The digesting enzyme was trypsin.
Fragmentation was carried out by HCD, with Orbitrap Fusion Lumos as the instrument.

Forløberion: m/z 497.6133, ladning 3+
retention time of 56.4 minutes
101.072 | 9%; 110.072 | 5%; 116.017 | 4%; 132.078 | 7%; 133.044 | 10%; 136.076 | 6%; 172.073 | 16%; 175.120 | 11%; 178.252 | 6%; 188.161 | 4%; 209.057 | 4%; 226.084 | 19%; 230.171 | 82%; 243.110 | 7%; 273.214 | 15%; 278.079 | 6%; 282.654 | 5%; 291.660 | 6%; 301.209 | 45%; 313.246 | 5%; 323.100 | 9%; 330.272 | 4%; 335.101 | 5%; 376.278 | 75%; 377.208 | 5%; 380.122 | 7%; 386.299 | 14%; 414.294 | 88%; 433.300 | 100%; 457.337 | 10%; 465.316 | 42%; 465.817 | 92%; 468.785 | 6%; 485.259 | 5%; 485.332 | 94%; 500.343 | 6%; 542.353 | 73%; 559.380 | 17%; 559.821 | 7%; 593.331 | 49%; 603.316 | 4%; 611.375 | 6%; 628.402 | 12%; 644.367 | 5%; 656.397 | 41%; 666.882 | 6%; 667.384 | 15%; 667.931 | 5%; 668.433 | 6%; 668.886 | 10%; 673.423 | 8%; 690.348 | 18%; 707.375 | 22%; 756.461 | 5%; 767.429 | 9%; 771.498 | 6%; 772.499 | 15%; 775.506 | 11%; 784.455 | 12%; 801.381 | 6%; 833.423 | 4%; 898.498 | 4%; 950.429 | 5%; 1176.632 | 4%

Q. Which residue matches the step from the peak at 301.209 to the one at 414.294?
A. Spacing 113.085 -> leucine or isoleucine (L/I), residue mass 113.084.

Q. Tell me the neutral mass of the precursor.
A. Neutral mass: 1489.818 Da; formula: (m/z − 1.00728) × 3.

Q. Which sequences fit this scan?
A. [+229.1629]-ALAGNQNC[+57.0215]GK[+229.1629] 0.99

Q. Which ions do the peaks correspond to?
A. immonium Q at 101.072, immonium C(cam) at 133.044, GN internal at 172.073, cleaved tag at 230.171, NQ internal at 243.110, a1 at 273.214, b1 at 301.209, y1 at 376.278, a2 at 386.299, b2 at 414.294, y2 at 433.300, a3 at 457.337, b3 at 485.332, b4 at 542.353, y3 at 593.331, a5 at 628.402, b5 at 656.397, y4-17 at 690.348, y4 at 707.375, a6 at 756.461, b6-17 at 767.429, b6 at 784.455, b7 at 898.498

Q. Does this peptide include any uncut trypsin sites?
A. Zero.

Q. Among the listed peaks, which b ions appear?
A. b1, b2, b3, b4, b5, b6 and b7.